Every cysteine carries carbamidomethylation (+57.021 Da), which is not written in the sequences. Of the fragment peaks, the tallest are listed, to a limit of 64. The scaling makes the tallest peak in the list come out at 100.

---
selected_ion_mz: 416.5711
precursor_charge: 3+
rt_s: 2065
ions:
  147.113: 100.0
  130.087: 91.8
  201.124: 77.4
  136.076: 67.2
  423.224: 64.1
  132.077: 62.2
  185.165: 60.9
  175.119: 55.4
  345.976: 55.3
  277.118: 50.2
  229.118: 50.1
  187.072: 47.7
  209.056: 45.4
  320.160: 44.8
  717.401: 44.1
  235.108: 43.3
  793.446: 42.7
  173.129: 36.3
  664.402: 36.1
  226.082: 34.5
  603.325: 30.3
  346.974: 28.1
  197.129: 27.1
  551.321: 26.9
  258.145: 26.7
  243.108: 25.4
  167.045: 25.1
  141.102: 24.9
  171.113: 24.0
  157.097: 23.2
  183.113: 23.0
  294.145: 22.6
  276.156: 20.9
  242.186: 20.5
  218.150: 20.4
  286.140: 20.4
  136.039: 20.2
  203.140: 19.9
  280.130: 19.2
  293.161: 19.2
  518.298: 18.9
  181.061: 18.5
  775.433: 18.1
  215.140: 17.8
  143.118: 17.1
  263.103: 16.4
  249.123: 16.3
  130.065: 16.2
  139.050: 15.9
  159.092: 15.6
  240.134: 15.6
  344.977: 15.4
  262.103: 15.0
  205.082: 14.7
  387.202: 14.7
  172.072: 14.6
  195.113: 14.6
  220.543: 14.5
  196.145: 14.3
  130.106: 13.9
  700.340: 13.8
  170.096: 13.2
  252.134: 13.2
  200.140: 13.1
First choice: NQLVELKFEK
Conf.: 0.99
Modified residues: none
Mass error: -0.5 ppm
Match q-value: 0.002
From protein: Procollagen C-endopeptidase enhancer 2 (PCOLCE2, A0A9L0S491)
Position in protein: 189-198
Organism: Equus caballus
Precursor neutral mass: 1246.691 Da
Identified fragments:
147.11	y1
276.16	y2
423.22	y3
551.32	y4
664.40	y5
793.45	y6
243.11	b2
130.09	y1-NH3
258.15	y2-H2O
775.43	y6-H2O
226.08	b2-NH3
518.30	int(ELKF)

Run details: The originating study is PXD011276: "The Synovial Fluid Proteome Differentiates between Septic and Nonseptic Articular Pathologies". Organism(s): Equus caballus. Digestion protease: trypsin. Spectra from Q Exactive.